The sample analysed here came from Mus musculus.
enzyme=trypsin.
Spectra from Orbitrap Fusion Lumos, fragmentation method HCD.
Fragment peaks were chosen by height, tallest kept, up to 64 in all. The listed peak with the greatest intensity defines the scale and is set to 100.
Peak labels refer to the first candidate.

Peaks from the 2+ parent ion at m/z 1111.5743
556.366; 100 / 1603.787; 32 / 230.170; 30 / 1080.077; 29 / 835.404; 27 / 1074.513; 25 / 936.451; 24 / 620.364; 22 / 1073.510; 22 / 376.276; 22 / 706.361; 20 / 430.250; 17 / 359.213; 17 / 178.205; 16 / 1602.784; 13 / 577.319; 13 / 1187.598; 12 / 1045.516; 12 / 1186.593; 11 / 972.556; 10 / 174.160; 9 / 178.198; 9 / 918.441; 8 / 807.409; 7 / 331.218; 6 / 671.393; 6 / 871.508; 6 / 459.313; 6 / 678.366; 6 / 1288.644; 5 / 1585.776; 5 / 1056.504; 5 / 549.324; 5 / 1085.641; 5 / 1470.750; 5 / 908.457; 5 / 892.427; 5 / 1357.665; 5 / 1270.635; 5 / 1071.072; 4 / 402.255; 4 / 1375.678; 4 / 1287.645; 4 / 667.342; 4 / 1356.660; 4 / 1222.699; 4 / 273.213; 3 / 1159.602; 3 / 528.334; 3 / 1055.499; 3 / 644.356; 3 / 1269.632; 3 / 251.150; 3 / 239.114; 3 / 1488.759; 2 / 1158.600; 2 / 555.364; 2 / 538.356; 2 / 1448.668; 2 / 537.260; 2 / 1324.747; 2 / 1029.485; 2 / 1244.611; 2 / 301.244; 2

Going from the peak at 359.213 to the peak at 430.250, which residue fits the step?
Between the peaks lies a gap of 71.037, matching alanine (A), for which the residue mass is 71.037.

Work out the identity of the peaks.
mz,ion
376.276,y1
620.364,y3
359.213,b1
430.250,b2
577.319,b3
706.361,b4
835.404,b5
936.451,b6
1073.510,b7
537.260,b7^2
1186.593,b8
1287.645,b9
1602.784,b12
459.313,y2-64
556.366,y3-64
671.393,y4-64
871.508,y6-64
972.556,y7-64
1085.641,y8-64
1222.699,y9-64
918.441,b6-18
1055.499,b7-18
1269.632,b9-18
1356.660,b10-18
331.218,a1
402.255,a2
549.324,a3
678.366,a4
807.409,a5
908.457,a6
1045.516,a7
1158.600,a8
230.170,tag ion
1074.513,b7 13C
1159.602,a8 13C
1187.598,b8 13C
1270.635,b9-18 13C
1288.644,b9 13C
1357.665,b10-18 13C

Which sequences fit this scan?
#1 [TMT6plex]-EAFEETHLTSLDPM[Oxidation]K[TMT6plex] 0.99